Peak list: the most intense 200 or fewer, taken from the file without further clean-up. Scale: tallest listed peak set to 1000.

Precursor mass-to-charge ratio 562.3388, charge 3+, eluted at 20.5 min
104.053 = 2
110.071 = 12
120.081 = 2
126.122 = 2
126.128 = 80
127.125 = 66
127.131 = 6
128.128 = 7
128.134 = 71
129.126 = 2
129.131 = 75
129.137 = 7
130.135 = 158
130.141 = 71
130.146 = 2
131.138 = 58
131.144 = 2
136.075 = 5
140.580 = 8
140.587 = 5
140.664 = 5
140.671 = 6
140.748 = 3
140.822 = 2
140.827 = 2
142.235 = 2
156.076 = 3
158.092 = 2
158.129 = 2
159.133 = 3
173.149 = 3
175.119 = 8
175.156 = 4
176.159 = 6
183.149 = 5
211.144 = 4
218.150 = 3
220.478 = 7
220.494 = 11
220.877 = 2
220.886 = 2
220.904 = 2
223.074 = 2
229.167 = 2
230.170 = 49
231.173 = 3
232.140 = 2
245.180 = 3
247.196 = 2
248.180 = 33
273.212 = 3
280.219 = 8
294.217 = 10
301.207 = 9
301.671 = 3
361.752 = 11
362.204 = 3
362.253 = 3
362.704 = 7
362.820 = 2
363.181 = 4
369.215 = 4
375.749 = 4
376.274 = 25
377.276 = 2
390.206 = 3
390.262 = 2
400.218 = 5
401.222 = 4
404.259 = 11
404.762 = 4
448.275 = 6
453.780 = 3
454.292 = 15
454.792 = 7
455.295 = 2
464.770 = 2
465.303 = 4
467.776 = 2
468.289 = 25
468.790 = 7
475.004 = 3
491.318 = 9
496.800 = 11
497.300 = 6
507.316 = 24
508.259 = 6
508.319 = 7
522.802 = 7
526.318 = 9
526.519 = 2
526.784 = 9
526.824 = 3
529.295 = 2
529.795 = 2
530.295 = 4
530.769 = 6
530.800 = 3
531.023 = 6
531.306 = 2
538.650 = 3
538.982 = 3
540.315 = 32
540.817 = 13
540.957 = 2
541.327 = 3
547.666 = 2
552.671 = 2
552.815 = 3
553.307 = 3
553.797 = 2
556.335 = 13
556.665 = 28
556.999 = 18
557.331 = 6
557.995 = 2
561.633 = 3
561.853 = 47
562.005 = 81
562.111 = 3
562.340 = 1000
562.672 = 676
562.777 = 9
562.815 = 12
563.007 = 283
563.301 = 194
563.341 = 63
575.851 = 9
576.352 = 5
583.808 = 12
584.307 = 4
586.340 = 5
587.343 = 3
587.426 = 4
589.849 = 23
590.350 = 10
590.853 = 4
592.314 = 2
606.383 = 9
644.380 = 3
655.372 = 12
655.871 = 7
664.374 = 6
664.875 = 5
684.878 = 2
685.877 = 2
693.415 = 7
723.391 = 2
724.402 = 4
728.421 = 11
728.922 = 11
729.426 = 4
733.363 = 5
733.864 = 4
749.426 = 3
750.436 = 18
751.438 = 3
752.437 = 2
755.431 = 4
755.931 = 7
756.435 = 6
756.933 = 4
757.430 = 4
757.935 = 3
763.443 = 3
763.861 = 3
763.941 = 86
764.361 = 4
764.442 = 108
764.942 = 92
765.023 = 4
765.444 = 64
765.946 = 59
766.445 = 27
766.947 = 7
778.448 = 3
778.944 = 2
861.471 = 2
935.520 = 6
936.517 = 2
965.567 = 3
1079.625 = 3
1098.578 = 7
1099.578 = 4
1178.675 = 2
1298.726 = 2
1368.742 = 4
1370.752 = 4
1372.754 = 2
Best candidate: [+229.1629]-K[+229.1629]YGQGSVMK[+229.1629] [almost certain]
Mods: a TMT 6/10/11-plex tag on the N-terminus, a TMT 6/10/11-plex tag on K1 and a TMT 6/10/11-plex tag on K9
Calculated mass: 1683.9950 Da
Mass error: -0.3 ppm
Intensity explained: 70%
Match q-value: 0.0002
Source protein: Protein RecA (recA, A0ABX6NL52)
Residues: 26-34
Protein's organism: Oceanidesulfovibrio marinus
Residues whose order the peaks leave open: none
Labelled peaks: 376.274 (y1), 507.316 (y2), 606.383 (y3), 693.415 (y4), 750.436 (y5), 935.520 (y7), 1098.578 (y8), 587.426 (b1), 294.217 (b1(2+)), 375.749 (b2(2+)), 404.259 (b3(2+)), 468.289 (b4(2+)), 496.800 (b5(2+)), 1079.625 (b6), 540.315 (b6(2+)), 589.849 (b7(2+)), 655.372 (b8(2+)), 861.471 (y6-NH3), 556.335 (precursor-H2O(3+)), 556.665 (precursor-NH3(3+)), 562.340 (precursor(3+)), 104.053 (immonium M), 136.075 (immonium Y), 230.170 (tag ion), 126.122 (tag reporter), 126.128 (tag reporter), 127.125 (tag reporter), 127.131 (tag reporter), 128.128 (tag reporter), 128.134 (tag reporter), 129.126 (tag reporter), 129.131 (tag reporter), 129.137 (tag reporter), 130.135 (tag reporter), 130.141 (tag reporter), 130.146 (tag reporter), 131.138 (tag reporter), 131.144 (tag reporter), 231.173 (tag ion isotope), 377.276 (y1 isotope), 404.762 (b3(2+) isotope), 468.790 (b4(2+) isotope), 497.300 (b5(2+) isotope), 508.319 (y2 isotope), 540.817 (b6(2+) isotope), 556.999 (precursor-NH3(3+) isotope), 557.331 (precursor-NH3(3+) 2nd isotope), 562.672 (precursor(3+) isotope), 563.007 (precursor(3+) 2nd isotope), 563.341 (precursor(3+) 3rd isotope), 590.350 (b7(2+) isotope), 590.853 (b7(2+) 2nd isotope), 655.871 (b8(2+) isotope), 751.438 (y5 isotope), 752.437 (y5 2nd isotope), 936.517 (y7 isotope), 1099.578 (y8 isotope)

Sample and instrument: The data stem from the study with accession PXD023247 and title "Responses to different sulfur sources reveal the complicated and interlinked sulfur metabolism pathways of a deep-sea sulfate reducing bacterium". The sample derives from Oceanidesulfovibrio marinus. Recorded for this sample: run type: fraction series; strain: CS1; material: cells. Peptides were produced with trypsin as the protease. Mass spectrometer: Q Exactive Plus. Fragmentation method: HCD.